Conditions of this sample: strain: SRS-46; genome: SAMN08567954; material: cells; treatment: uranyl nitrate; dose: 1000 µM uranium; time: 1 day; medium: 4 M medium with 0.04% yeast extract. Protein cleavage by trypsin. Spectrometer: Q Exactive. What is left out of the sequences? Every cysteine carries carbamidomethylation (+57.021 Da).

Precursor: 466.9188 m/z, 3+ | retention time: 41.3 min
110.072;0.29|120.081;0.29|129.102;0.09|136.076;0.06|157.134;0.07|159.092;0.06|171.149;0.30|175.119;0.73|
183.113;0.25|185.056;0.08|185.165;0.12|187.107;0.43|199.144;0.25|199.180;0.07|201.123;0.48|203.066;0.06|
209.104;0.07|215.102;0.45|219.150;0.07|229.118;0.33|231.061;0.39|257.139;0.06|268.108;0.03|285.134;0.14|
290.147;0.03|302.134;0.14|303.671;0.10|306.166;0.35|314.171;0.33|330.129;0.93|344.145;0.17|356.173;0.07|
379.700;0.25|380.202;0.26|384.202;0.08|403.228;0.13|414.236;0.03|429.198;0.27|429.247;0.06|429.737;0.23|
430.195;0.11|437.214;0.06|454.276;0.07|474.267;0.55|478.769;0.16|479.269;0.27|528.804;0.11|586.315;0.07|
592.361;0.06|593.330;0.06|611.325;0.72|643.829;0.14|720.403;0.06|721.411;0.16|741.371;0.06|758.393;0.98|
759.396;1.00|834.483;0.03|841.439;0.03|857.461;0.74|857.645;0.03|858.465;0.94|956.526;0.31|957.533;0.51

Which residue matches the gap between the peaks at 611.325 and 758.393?
Spacing 147.068 -> phenylalanine (F), residue mass 147.068.

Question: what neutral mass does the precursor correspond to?
1397.735 Da, from (m/z − 1.00728) × 3.

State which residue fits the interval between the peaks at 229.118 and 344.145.
The distance between the peaks is 115.027, which fits the residue mass of aspartate (D), 115.027.

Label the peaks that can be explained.
110.072 [imm. H] | 120.081 [imm. F] | 171.149 [internal VV-CO] | 175.119 [y1] | 187.107 [internal DV-CO] | 199.144 [internal VV] | 201.123 [a2] | 203.066 [internal DD-CO] | 209.104 [internal HA] | 215.102 [internal DV] | 229.118 [b2] | 231.061 [internal DD] | 257.139 [internal FH-CO] | 285.134 [internal FH] | 290.147 [y2] | 306.166 [y5++] | 314.171 [internal DVV] | 330.129 [internal DDV] | 344.145 [b3] | 356.173 [internal FHA] | 379.700 [y6++] | 384.202 [internal VFH] | 403.228 [y3] | 429.198 [internal DDVV] | 437.214 [internal HALD] | 474.267 [y4] | 478.769 [y8++] | 611.325 [y5] | 741.371 [y6-NH3] | 758.393 [y6] | 857.461 [y7] | 956.526 [y8]

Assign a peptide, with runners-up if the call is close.
IDDVVVFHALDR [99%]

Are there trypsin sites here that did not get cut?
None present.